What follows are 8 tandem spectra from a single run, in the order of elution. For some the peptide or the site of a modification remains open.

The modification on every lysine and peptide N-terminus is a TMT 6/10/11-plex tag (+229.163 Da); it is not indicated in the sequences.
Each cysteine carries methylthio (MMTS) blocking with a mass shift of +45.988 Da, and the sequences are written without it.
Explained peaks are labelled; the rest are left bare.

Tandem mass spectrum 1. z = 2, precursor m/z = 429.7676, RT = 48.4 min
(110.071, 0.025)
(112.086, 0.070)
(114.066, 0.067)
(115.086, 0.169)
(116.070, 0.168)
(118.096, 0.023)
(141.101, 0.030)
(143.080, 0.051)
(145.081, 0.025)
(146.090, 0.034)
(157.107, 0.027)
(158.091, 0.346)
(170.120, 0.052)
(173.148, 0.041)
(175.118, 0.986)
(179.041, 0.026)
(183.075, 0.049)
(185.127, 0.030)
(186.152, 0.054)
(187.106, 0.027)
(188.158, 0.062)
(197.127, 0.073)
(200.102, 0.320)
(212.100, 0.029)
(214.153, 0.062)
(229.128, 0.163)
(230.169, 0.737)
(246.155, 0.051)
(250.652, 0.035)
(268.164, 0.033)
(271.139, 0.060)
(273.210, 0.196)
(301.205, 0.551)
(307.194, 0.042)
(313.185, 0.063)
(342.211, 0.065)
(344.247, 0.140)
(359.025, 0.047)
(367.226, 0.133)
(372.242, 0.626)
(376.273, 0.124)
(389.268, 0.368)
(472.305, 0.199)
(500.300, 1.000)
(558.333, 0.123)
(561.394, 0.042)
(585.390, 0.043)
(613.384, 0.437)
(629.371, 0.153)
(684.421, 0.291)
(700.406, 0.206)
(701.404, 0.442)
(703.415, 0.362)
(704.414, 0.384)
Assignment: no confident match

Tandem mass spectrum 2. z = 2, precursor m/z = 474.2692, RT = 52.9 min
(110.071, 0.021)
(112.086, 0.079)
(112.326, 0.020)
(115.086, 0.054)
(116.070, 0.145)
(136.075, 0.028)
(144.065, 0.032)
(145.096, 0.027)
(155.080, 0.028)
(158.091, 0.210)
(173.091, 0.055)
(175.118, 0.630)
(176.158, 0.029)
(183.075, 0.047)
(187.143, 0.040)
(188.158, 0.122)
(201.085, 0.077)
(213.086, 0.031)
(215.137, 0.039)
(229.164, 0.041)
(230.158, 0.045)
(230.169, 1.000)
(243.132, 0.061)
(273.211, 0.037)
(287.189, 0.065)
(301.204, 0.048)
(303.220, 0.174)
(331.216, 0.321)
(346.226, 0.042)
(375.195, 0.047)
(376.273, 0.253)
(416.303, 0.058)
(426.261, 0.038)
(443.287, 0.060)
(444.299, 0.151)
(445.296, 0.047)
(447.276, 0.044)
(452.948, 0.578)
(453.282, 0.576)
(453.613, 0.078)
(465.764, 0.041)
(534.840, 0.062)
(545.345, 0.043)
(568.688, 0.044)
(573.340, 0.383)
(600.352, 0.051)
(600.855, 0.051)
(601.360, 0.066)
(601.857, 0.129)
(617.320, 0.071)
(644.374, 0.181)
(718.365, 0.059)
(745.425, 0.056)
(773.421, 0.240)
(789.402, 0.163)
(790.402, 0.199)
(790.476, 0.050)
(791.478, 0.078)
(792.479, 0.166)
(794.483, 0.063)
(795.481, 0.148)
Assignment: no confident match

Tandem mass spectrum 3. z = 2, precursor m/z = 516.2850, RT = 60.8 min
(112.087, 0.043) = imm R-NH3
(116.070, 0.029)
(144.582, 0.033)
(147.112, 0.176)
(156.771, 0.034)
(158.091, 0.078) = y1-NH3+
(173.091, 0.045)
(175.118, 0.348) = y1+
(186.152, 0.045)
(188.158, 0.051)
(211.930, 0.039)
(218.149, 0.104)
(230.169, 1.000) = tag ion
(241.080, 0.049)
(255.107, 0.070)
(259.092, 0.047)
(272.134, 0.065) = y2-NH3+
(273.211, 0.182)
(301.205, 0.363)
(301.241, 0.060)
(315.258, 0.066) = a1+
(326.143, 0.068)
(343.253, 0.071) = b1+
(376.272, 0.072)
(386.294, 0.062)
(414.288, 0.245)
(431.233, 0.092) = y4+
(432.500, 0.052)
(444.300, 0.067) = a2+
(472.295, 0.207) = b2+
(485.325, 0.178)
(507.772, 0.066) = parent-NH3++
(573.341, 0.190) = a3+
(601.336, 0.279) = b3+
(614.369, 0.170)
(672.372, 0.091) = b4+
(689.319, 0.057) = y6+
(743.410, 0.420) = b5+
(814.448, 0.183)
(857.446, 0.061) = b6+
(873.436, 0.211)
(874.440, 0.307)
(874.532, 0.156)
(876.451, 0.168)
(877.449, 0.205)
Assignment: LEEAANR (leaning)

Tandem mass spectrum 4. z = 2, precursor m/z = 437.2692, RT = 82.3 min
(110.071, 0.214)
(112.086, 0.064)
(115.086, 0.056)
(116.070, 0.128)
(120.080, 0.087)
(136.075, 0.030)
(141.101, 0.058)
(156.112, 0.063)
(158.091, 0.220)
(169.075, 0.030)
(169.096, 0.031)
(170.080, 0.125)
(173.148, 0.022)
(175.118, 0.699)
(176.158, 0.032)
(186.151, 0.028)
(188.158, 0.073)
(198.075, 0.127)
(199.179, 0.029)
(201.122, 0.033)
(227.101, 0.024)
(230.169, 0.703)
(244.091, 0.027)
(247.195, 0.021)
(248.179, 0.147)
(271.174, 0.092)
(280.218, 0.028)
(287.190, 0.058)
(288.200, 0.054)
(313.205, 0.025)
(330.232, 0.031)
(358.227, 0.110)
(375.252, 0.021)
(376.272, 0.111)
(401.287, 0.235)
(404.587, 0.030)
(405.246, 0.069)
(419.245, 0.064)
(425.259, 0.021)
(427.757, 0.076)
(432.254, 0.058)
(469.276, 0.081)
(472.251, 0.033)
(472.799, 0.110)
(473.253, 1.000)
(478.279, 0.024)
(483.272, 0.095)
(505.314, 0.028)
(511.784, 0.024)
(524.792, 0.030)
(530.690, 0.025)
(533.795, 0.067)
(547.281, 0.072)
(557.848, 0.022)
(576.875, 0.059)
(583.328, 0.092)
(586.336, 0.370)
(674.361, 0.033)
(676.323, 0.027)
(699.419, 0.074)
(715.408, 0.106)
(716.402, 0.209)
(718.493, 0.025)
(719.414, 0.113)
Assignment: not identified

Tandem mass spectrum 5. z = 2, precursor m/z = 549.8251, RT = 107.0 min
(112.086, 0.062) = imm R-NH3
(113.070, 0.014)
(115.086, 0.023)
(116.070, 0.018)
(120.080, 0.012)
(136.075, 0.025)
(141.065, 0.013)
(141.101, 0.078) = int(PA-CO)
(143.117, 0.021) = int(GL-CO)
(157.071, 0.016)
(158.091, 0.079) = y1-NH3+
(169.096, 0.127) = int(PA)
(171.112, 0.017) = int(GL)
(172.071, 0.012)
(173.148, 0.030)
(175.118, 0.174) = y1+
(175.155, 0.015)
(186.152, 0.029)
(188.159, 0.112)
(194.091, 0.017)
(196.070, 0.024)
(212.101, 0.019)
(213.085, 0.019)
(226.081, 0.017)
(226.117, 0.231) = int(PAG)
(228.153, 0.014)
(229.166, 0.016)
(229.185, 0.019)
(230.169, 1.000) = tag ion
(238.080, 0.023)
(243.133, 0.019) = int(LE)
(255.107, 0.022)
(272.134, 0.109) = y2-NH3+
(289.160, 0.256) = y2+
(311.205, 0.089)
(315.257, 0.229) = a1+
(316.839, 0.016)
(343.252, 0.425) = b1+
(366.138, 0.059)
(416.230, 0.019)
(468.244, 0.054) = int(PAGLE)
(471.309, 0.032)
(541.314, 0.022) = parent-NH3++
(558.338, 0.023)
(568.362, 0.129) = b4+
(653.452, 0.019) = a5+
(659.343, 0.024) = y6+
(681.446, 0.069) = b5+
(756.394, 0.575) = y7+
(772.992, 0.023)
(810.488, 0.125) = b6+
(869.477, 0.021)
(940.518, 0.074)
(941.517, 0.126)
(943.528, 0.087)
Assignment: IPAGLENR (fairly confident)

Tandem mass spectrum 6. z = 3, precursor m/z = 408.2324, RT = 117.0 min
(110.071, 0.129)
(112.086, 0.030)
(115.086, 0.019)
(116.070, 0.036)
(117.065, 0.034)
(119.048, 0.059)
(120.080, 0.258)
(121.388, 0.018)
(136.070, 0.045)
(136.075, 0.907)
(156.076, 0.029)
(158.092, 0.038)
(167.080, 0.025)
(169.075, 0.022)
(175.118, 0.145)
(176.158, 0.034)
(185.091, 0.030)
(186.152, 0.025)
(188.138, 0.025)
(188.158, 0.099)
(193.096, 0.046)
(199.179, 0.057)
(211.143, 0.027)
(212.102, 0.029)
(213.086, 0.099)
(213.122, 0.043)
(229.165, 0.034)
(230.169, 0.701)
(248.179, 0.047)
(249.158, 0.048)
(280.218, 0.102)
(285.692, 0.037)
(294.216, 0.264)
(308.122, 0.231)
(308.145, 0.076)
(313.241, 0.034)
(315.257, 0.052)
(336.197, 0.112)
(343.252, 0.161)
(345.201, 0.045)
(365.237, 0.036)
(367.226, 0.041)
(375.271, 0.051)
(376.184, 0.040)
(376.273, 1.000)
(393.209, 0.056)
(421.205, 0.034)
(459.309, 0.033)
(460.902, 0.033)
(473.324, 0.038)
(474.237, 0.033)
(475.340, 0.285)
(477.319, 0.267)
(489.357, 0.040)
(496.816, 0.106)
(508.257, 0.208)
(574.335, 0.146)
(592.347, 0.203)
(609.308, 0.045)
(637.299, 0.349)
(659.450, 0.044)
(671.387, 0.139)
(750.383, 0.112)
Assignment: unassigned

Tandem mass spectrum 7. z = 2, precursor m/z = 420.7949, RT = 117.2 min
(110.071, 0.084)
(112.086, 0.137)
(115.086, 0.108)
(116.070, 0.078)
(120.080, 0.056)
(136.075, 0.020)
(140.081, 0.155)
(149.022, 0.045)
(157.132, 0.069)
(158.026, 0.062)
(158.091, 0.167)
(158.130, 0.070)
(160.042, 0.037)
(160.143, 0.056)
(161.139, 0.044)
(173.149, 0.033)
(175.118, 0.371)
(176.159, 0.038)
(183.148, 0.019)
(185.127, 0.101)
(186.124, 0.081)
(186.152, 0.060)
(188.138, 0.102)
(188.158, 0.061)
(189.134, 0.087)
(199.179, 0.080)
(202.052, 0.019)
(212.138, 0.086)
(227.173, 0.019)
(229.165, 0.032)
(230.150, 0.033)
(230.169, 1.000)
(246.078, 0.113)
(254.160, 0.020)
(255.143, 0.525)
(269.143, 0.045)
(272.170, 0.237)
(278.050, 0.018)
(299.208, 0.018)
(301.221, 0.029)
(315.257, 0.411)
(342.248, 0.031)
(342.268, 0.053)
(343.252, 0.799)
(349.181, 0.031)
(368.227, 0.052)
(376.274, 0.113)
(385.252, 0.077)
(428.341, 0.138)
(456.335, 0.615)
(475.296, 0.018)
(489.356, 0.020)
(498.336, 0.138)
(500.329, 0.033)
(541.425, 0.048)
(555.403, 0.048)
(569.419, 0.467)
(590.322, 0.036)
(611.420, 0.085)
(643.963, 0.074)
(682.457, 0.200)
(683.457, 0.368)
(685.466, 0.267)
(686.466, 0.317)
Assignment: unassigned

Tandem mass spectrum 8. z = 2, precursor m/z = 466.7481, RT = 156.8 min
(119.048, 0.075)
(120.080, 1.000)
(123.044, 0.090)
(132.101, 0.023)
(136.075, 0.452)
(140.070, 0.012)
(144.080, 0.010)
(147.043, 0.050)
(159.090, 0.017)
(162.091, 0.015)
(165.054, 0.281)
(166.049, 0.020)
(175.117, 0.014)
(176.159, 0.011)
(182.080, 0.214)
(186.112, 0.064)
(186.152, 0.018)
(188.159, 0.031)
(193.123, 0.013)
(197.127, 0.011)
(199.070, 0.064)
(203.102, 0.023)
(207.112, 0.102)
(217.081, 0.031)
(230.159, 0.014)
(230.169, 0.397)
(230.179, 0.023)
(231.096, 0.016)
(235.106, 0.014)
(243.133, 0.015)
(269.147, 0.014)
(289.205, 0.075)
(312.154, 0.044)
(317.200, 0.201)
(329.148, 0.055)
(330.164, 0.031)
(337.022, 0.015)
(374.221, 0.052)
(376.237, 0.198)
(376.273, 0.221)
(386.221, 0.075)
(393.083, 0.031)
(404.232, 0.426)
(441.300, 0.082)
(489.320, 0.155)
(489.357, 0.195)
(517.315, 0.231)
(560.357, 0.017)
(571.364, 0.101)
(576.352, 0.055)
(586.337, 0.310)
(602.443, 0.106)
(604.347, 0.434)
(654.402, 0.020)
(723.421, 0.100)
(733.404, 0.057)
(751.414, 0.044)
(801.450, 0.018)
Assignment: none found

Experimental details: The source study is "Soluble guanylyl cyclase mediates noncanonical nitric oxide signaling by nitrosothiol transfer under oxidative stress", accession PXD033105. The study's record names Mus musculus and Rattus norvegicus. Protease: trypsin. Note that the instrument was Q Exactive HF.